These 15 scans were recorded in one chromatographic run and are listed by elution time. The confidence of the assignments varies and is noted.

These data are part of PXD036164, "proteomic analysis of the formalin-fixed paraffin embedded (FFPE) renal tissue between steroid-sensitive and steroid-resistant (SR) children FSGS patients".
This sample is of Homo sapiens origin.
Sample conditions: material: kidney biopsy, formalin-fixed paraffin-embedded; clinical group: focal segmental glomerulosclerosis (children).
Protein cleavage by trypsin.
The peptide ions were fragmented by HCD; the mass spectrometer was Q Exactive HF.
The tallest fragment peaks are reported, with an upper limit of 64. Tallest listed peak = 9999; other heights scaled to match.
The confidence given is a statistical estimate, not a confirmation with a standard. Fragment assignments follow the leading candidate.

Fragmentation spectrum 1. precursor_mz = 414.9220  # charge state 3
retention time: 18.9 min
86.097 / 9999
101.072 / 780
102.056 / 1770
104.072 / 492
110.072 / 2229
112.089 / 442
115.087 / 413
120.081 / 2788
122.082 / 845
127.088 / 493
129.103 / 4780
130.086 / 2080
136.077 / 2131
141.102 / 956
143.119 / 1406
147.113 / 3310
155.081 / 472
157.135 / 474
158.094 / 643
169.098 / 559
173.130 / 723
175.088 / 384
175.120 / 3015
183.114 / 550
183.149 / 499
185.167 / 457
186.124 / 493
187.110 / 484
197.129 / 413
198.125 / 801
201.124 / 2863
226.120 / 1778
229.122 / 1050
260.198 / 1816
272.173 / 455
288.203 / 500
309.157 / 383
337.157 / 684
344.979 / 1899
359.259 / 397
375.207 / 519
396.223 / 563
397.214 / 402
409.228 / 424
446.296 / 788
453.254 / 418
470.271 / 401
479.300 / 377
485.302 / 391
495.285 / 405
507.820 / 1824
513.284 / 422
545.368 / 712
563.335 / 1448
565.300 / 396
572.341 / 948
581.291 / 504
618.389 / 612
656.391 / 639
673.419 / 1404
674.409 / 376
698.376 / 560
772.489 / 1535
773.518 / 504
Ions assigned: y1 +K (147.113), y2 +L (260.198), y3 +V (359.259), y4 +S (446.296), y5 +V (545.368), y6 +Q (673.419), y7 +V (772.489), y8++ +K(+57.02) (479.300), y9++ +G (507.820), y10++ +E (572.341), b2 +VE (229.122), b6 (698.376), y1-H2O (129.103), y1-NH3 (130.086), y6-NH3 (656.391), y10-H2O++ (563.335), b4-H2O (453.254), a2 (201.124), internal VS-H2O (169.098), internal VS (187.110), internal GK(+57.02)VQ (470.271), imm(L/I) (86.097), imm(Q) (101.072), imm(E) (102.056)
Matches: {"VEGK(+57.02)VQVSVLK": 0.80, "(+57.02)-VEGKVQVSVLK": 0.05, "none of these": 0.15}
Too few site-determining ions to place the modification firmly.

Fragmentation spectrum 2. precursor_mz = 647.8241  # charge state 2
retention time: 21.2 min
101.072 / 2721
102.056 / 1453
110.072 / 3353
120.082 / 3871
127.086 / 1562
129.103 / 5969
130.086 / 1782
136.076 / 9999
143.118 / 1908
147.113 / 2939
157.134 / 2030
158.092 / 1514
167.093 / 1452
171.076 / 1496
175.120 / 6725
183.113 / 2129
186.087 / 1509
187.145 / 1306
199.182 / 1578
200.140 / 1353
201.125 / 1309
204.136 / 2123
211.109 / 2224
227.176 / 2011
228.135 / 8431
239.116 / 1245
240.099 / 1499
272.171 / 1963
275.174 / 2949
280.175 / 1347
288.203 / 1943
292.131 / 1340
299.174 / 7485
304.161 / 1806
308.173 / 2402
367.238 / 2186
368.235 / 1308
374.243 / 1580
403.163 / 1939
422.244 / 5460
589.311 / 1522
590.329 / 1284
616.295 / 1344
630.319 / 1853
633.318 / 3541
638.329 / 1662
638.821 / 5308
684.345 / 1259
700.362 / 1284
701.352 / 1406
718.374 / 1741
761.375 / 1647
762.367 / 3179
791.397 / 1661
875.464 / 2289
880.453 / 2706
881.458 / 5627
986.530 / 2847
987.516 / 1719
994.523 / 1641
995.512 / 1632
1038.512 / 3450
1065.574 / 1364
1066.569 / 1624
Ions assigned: y1 +R (175.120), y2 +E (304.161), y5 +SIE (633.318), y6 +Q(+0.98) (762.367), y7 +L (875.464), y8 +Y (1038.512), y1-NH3 (158.092), y5-NH3 (616.295), b2-H2O (239.116), b2-NH3 (240.099), b3-NH3 (403.163), a1 (101.072), precursor-H2O++ (638.821), imm(E) (102.056), imm(Y) (136.076)
Matches: {"QQYLQ(+0.98)SIEER": 0.98}
Bond coverage: 6 of 9

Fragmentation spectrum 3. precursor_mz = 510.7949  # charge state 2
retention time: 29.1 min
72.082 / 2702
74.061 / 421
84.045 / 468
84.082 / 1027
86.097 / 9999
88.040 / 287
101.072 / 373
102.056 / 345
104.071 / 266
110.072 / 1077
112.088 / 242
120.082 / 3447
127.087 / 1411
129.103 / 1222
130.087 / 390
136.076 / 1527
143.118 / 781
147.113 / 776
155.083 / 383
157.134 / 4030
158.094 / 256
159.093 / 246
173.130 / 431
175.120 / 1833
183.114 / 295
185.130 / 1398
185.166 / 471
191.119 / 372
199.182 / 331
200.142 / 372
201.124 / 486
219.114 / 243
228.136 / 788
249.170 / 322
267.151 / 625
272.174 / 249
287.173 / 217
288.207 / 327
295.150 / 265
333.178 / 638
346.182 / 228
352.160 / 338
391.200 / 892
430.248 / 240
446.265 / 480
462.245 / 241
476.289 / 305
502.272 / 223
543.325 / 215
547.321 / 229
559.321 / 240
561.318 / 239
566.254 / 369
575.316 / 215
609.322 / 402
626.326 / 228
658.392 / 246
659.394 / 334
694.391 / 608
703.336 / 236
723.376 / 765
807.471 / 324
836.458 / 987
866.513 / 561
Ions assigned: y1 +K (147.113), y3 +AS(+27.99) (333.178), y4 +I (446.265), y5 +Y (609.322), y6 +N (723.376), y7 +L (836.458), b2 +AI (185.130), b5 +LNY (575.316), y1-H2O (129.103), y1-NH3 (130.087), a2 (157.134), precursor-NH3++ (502.272), internal LN-CO (200.142), internal LN (228.136), internal LNY (391.200), imm(K-NH3) (84.082), imm(L/I) (86.097), imm(Y) (136.076)
Matches: {"AILNYIAS(+27.99)K": 0.75, "none of these": 0.25}

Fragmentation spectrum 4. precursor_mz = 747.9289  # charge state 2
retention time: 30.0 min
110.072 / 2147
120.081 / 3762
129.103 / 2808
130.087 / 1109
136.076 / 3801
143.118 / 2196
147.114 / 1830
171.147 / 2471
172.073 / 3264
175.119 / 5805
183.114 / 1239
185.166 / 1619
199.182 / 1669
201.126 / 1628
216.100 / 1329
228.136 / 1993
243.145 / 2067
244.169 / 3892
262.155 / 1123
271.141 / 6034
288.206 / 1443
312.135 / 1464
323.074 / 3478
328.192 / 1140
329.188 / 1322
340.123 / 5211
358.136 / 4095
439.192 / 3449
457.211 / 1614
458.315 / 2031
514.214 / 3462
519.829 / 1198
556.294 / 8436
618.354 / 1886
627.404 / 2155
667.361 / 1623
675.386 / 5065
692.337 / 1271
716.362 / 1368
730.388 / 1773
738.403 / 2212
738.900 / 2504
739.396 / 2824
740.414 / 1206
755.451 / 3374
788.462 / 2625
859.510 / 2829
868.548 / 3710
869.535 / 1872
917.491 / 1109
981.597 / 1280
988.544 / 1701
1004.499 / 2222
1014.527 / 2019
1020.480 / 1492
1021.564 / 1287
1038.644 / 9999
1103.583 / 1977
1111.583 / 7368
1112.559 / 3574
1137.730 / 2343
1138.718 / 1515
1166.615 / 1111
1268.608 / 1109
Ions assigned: y1 +K (147.114), y2 +P (244.169), y5 +LNR (627.404), y6 +Q (755.451), y7 +I (868.548), y9 +GL (1038.644), y9++ (519.829), y10 +V (1137.730), b3 +(+27.99)-NNT (358.136), b4 +V (457.211), b7 +GLI (740.414), y1-H2O (129.103), y1-NH3 (130.087), b3-H2O (340.123), b4-H2O (439.192), precursor-NH3++ (739.396)
Matches: {"(+27.99)-NNTVGLIQLNRPK": 0.90}
Bond coverage: 7 of 12

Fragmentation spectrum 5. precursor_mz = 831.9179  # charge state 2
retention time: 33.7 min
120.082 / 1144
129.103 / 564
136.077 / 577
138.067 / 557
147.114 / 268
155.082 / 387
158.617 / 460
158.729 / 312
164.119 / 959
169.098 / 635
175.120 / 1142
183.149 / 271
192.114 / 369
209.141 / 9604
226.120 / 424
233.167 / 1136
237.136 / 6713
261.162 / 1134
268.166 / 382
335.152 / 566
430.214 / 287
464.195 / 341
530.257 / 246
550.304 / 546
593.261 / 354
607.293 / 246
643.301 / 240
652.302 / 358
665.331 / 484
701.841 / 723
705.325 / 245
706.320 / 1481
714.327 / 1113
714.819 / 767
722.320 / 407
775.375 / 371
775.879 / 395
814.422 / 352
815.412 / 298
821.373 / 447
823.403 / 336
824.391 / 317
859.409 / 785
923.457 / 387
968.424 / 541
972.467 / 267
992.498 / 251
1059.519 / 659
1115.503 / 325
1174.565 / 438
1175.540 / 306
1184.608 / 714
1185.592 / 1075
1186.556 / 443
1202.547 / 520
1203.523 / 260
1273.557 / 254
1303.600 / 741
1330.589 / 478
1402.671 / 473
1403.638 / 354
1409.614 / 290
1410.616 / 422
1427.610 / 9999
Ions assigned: y1 +R (175.120), y4 +EFV (550.304), y5 +D (665.331), y6 +H(+57.02) (859.409), y6++ (430.214), y8 +SI (1059.519), y9 +D (1174.565), y10 +E (1303.600), y10++ (652.302), y11 +V (1402.671), y11++ (701.841), y12++ +F (775.375), b2 +LF (261.162), y10-H2O++ (643.301), a2 (233.167), precursor-NH3++ (823.403), imm(F) (120.082), y12++ isotope (775.879)
Matches: {"LFVEDSIH(+57.02)DEFVR": 0.75, "none of these": 0.25}

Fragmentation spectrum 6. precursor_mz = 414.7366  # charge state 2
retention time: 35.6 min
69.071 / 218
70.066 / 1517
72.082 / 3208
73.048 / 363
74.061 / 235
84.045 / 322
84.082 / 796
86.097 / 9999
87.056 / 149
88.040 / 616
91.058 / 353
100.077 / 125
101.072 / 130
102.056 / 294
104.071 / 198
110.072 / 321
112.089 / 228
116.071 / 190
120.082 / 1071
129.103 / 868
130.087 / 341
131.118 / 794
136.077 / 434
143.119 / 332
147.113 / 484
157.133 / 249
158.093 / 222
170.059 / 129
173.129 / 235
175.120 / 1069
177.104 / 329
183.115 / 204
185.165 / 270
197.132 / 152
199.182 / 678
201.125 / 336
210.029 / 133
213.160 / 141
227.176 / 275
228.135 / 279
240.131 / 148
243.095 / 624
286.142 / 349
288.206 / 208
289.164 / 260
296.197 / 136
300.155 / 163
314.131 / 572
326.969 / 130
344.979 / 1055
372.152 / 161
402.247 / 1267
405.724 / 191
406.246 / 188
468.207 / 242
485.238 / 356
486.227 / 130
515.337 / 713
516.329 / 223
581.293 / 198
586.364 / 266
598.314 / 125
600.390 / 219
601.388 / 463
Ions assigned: y1 +R (175.120), y2 +N (289.164), y3 +L (402.247), y4 +I (515.337), y5 +A (586.364), b2 +(+27.99)-VD (243.095), b3 +A (314.131), y1-NH3 (158.093), a1 (100.077), a3 (286.142), precursor-H2O++ (405.724), internal IL-CO (199.182), internal IL (227.176), internal LN (228.135), internal DAI (300.155), imm(V) (72.082), imm(L/I) (86.097), imm(N) (87.056), imm(D) (88.040), imm(R-NH3) (112.089)
Matches: {"(+27.99)-VDAILNR": 0.85, "none of these": 0.15}
Bond coverage: 5 of 6

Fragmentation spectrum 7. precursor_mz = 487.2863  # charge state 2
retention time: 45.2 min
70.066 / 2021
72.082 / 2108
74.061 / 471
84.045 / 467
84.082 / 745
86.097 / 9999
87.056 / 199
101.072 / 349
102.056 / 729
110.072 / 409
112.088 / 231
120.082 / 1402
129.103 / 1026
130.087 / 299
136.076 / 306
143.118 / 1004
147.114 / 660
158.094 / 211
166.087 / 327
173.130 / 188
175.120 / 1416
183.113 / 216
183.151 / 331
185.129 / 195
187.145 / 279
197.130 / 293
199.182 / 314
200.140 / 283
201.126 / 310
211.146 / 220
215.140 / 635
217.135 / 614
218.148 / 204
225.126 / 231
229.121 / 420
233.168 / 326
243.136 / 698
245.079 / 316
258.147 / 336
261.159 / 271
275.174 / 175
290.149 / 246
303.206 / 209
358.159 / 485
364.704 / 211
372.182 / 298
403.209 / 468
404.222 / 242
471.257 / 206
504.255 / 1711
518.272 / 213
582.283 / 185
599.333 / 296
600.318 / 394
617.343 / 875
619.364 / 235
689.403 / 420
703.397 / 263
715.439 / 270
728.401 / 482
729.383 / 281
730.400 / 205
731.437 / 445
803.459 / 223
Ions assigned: nothing assigned
Matches: unassigned

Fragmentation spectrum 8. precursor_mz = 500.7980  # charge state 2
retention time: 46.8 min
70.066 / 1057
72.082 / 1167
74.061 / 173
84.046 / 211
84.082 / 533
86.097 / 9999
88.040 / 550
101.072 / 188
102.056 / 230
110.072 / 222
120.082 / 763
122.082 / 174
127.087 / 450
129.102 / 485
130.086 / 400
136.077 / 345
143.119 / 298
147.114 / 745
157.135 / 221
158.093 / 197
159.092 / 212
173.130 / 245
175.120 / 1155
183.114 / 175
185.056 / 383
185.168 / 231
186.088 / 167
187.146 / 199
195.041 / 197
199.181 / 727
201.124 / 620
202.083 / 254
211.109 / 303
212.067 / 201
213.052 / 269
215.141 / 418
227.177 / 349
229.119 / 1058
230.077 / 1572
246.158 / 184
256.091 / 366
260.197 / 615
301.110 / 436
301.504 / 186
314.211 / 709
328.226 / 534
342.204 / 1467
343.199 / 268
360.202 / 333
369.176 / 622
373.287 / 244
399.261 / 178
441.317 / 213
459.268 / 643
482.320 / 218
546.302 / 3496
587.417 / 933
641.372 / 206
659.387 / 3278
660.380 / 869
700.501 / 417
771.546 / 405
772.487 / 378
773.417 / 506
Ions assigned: y1 +R (175.120), y2 +A (246.158), y3 +N (360.202), y4 +V (459.268), y5 +S (546.302), y6 +L (659.387), b2 +(+27.99)-SL (229.119), b3 +L (342.204), y1-NH3 (158.093), y6-H2O (641.372), b2-H2O (211.109), a1 (88.040), a2 (201.124), a3 (314.211), internal NA (186.088), internal LL-CO (199.181), internal LL (227.177), imm(V) (72.082), imm(L/I) (86.097)
Matches: {"(+27.99)-SLLLSVNAR": 0.85, "none of these": 0.15}
Bond coverage: 7 of 8

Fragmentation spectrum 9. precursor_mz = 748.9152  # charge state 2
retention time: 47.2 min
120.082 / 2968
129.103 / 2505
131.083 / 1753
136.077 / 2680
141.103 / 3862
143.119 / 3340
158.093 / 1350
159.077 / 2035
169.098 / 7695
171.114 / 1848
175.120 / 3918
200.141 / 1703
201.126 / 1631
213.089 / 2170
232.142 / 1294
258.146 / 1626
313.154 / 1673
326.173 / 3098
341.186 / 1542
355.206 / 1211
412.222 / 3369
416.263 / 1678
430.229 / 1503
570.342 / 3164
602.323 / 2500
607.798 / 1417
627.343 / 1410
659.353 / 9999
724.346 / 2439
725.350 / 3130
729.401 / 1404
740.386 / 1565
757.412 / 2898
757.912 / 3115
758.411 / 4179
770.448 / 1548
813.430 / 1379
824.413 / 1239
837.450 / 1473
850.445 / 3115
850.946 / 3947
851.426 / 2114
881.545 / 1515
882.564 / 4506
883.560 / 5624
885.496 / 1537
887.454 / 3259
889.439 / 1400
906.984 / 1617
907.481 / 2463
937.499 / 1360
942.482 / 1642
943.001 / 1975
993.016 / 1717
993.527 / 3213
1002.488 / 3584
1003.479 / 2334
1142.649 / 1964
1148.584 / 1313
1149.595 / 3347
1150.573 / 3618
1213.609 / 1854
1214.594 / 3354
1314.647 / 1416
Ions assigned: y1 +R (175.120), y5 (570.342), y7 +SL (770.448), y8 +D (885.496), b3 +(+27.99)-VVQ (355.206), b4 +G (412.222), y1-NH3 (158.093), y12-NH3++ (627.343), precursor-NH3++ (740.386)
Matches: {"(+27.99)-VVQGSLDSLPQAVR": 0.40, "none of these": 0.60}

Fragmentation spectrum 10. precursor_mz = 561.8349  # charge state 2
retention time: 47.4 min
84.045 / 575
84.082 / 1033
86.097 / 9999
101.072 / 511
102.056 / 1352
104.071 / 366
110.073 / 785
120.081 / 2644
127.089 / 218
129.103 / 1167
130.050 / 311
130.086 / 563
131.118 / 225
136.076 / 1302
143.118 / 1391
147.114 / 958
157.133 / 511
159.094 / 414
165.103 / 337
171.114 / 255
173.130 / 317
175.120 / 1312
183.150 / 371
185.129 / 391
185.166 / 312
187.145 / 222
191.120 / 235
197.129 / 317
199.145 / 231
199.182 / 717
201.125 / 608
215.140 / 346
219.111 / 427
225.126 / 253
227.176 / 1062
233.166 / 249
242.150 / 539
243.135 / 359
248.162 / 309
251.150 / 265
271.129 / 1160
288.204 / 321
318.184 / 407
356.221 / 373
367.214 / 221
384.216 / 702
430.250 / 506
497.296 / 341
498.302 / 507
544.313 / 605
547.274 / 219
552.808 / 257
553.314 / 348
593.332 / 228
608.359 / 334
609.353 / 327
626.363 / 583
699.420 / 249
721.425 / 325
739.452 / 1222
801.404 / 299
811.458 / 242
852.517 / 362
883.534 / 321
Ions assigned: y1 +K (147.114), y2 +T (248.162), y4 +IH (498.302), y5 +Q (626.363), y6 +L (739.452), y7 +I (852.517), b2 +(+27.99)-LE (271.129), b3 +I (384.216), b4 +L (497.296), y1-H2O (129.103), y1-NH3 (130.086), y3-H2O (367.214), y5-H2O (608.359), b6-NH3 (721.425), a2 (243.135), a3 (356.221), precursor-NH3++ (553.314), internal IL-CO (199.182), internal IL (227.176), internal LQ (242.150), internal IH (251.150), imm(E-H2O) (84.045), imm(K-NH3) (84.082), imm(L/I) (86.097), imm(Q) (101.072), imm(E) (102.056), imm(H) (110.073)
Matches: {"(+27.99)-LEILQIHTK": 0.90}
Bond coverage: 6 of 8

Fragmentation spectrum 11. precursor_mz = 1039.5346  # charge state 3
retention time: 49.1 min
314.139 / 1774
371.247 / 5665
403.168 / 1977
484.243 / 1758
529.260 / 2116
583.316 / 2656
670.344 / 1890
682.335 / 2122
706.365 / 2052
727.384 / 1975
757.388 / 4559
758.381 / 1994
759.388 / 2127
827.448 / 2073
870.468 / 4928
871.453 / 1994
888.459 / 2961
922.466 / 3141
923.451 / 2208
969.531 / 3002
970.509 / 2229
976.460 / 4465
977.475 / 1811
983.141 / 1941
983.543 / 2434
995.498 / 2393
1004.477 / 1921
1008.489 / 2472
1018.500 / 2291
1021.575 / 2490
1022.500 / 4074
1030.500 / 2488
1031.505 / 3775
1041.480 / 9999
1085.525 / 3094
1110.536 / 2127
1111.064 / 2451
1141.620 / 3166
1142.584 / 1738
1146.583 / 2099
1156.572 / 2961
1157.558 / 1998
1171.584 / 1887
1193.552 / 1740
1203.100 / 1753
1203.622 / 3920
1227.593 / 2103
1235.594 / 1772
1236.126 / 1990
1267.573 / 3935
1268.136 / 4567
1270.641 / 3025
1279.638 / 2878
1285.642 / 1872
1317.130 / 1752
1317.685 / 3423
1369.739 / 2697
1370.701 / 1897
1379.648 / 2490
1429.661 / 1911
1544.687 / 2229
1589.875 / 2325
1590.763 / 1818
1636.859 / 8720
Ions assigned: y3 +PVR (371.247), y6 +SPD (670.344), y7 +S (757.388), y8 +I (870.468), y9 +V (969.531), y11 +TA (1141.620), y12 +E (1270.641), y13 +V (1369.739), y16 +PAV (1636.859), y22++ (1203.100), b5 (484.243), b6 +V (583.316), b11 (1157.558), b19-NH3++ (1030.500), b22-H2O++ (1171.584)
Matches: {"IGPSEVENALM(+15.99)EH(+57.02)PAVVETAVISSPDPVR": 0.25, "IGPSEVENALM(+15.99)E(+57.02)HPAVVETAVISSPDPVR": 0.05, "none of these": 0.70}
Too few site-determining ions to place the modification firmly.

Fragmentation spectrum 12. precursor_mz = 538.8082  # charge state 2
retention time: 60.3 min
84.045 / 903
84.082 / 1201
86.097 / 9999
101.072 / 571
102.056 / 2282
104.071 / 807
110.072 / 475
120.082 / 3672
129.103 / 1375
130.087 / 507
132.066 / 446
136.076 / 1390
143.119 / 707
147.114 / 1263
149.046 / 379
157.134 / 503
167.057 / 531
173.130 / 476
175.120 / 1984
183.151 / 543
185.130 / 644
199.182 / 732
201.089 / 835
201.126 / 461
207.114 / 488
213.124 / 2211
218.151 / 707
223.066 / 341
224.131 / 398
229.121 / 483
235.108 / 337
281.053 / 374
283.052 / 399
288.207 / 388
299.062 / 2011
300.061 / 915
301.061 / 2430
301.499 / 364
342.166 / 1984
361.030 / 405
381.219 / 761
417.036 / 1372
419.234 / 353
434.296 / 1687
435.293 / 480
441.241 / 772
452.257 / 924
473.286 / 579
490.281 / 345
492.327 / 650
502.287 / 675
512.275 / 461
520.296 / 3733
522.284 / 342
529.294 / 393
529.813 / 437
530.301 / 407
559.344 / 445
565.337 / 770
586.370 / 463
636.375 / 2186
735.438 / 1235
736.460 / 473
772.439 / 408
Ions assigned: y1 +K (147.114), y2 +A (218.151), y3 +Y (381.219), y4 +A (452.257), y5 +L (565.337), y6 +A (636.375), y7 +V (735.438), b2 +(+27.99)-LA (213.124), b3 +E (342.166), b4 +V (441.241), b5 +A (512.275), y1-H2O (129.103), y1-NH3 (130.087), y2-NH3 (201.126), a2 (185.130), internal ALAY (419.234), imm(E-H2O) (84.045), imm(K-NH3) (84.082), imm(L/I) (86.097), imm(E) (102.056), imm(Y) (136.076)
Matches: {"(+27.99)-LAEVALAYAK": 0.90}
Bond coverage: 8 of 9

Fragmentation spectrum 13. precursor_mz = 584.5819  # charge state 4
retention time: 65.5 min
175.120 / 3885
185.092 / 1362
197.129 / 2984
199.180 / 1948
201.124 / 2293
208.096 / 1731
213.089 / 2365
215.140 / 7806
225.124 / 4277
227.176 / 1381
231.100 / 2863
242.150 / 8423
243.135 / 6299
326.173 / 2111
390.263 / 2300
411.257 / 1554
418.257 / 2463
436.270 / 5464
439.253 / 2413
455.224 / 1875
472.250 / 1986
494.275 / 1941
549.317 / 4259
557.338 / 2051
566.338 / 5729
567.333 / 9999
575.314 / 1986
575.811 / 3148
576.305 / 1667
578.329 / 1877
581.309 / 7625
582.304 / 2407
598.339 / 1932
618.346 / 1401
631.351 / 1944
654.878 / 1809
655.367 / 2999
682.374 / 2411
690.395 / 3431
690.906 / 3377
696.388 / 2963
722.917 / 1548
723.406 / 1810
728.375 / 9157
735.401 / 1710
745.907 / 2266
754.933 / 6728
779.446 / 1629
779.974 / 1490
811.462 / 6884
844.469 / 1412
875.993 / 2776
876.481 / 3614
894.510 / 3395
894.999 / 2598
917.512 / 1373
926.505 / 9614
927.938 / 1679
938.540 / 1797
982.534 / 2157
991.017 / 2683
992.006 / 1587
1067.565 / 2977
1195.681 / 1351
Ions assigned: y7 (938.540), y8 +E (1067.565), y9 +K (1195.681), y9++ (598.339), y10++ +L (654.878), y11++ +A (690.395), y12++ +E (754.933), y13++ +I (811.462), y14++ +E (875.993), y15++ +T (926.505), y16++ +E (991.017), b2 +LQ (242.150), y9-CH4SO++ (566.338), y12-CH4SO++ (722.917), y12-H2O++ (745.907), y15-CH4SO++ (894.510), y15-H2O++ (917.512), y16-NH3++ (982.534), b2-NH3 (225.124)
Matches: {"LQLETEIEALKEELLFM(+15.99)K(+14.02)K": 0.55, "LQLETEIEALKEE(+14.02)LLFM(+15.99)KK": 0.15, "LQLETEIEALKEELLFM(+15.99)KK(+14.02)": 0.05, "LQLETEIEALKE(+14.02)ELLFM(+15.99)KK": 0.05, "none of these": 0.20}
Too few site-determining ions to place the modification firmly.

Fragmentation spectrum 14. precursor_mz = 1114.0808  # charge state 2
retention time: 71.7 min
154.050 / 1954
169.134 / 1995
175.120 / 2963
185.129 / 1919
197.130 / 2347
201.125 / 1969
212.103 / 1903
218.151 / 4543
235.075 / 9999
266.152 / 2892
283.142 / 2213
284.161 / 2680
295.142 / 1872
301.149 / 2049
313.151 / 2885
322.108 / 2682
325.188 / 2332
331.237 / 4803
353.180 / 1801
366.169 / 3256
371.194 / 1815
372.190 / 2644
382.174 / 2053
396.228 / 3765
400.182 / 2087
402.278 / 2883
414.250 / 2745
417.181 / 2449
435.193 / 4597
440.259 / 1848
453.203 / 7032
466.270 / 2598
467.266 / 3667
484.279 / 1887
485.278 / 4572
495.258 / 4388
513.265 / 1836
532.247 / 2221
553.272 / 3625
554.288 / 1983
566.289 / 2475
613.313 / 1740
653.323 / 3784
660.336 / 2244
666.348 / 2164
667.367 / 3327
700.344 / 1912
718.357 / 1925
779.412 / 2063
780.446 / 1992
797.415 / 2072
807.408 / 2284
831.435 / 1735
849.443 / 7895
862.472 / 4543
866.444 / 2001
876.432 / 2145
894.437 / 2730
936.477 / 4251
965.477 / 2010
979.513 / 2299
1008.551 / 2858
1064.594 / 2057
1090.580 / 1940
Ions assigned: y3 +M(+15.99)SL (366.169), y4 +S (453.203), y5 +I (566.289), y6 +S (653.323), y8 +PV (849.443), y9 +S (936.477), b2 +AL (185.129), b6 (485.278), b9 +PSQ (797.415), y2-H2O (201.125), y4-H2O (435.193), y8-H2O (831.435), b4-H2O (325.188), b5-H2O (396.228), b6-H2O (467.266), b9-H2O (779.412), b10-H2O (866.444), internal SPV-H2O (266.152), internal SPV (284.161), internal PSQ-H2O (295.142), internal ASAA (301.149), internal PSQ (313.151), internal SM(+15.99)S (322.108), internal SPVS (371.194), internal PSQS (400.182), internal PVSIS (484.279), internal PSQSIF (660.336)
Matches: {"ALASAAPSQSIFFSPVSISM(+15.99)SL": 0.90}
Bond coverage: 9 of 21

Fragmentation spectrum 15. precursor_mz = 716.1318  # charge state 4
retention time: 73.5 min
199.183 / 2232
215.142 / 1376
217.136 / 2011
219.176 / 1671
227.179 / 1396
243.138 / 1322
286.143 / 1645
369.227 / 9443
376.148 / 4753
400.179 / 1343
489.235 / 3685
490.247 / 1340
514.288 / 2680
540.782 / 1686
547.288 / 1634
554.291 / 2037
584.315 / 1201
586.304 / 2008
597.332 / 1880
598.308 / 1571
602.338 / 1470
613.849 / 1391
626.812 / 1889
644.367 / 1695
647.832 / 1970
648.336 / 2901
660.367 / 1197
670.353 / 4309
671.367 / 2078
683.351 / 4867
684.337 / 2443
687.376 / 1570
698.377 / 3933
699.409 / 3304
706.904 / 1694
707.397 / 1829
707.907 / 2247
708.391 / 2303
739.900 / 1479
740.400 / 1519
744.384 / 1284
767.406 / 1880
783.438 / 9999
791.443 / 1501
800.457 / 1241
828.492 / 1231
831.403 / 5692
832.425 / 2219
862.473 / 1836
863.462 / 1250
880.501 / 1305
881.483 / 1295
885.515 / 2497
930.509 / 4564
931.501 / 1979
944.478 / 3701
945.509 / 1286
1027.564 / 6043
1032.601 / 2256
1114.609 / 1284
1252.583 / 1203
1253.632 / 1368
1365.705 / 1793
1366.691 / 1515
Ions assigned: nothing assigned
Matches: unknown